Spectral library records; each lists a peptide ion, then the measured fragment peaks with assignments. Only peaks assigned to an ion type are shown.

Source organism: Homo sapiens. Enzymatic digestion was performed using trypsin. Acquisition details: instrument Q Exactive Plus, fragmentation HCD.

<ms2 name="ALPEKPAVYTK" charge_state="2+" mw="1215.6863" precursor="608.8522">
<mz>102.055 129.102 130.087 136.076 147.113 157.134 185.128 248.161 268.166 355.198 403.743 411.224 431.229 516.790 622.354 660.371 678.384 806.479 935.515 1032.571</mz>
<intensity>8 100 32 41 46 60 14 18 12 21 7 11 7 69 13 8 72 41 13 34</intensity>
<label>"Imm-E" "y1-H2O" "y1-NH3" "Imm-Y" "y1" "a2" "b2" "y2" "internal PAV" "internal PEK" "b8 2+" "b4" "internal PAVY" "y9 2+" "internal PEKPAV" "y6-H2O" "y6" "b8" "y8" "y9"</label>
</ms2>
Confidence in the match: 0.99